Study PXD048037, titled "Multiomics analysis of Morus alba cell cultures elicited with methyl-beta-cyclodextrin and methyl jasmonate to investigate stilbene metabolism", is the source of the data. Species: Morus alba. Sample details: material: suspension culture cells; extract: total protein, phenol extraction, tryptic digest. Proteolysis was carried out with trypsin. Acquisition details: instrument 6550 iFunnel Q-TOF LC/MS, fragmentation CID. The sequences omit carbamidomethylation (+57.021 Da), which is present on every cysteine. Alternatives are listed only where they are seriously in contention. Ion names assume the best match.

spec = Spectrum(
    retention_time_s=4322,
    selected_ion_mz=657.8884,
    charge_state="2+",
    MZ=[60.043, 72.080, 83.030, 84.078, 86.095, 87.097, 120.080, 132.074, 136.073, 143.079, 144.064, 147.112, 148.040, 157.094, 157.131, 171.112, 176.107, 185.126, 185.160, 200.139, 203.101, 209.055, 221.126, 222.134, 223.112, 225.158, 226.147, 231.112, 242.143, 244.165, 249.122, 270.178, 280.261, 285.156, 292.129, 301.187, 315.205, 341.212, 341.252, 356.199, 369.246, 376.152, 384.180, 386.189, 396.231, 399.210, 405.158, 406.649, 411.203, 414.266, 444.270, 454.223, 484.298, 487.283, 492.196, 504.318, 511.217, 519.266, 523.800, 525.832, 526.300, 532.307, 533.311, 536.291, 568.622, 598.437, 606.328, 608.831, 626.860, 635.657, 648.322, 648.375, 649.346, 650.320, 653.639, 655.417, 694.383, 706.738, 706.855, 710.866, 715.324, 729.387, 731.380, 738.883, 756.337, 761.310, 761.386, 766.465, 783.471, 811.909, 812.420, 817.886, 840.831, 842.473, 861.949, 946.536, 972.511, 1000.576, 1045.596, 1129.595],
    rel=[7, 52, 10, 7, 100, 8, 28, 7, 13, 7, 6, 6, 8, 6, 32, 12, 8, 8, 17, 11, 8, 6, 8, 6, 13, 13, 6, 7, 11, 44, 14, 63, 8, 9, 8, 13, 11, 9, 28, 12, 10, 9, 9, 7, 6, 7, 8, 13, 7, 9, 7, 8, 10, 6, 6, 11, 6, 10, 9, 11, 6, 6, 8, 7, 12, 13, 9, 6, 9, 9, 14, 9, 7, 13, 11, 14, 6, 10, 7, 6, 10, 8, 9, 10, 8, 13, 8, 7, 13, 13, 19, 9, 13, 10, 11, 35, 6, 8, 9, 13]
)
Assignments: {"72.080": "imm V", "86.095": "imm L/I", "87.097": "imm L/I 13C", "136.073": "imm Y", "147.112": "y1", "244.165": "y2", "270.178": "b3", "315.205": "y3", "341.252": "a4", "369.246": "b4", "504.318": "a5", "532.307": "b5", "655.417": "y6", "783.471": "y7", "946.536": "y8", "1000.576": "b9", "1045.596": "y9"}
Possible peptides:
1) VGLVYQINIAPK	0.90
Elemental formula: C62H103N15O16; Precursor error: -6.4 ppm; Measured neutral mass: 1313.762 Da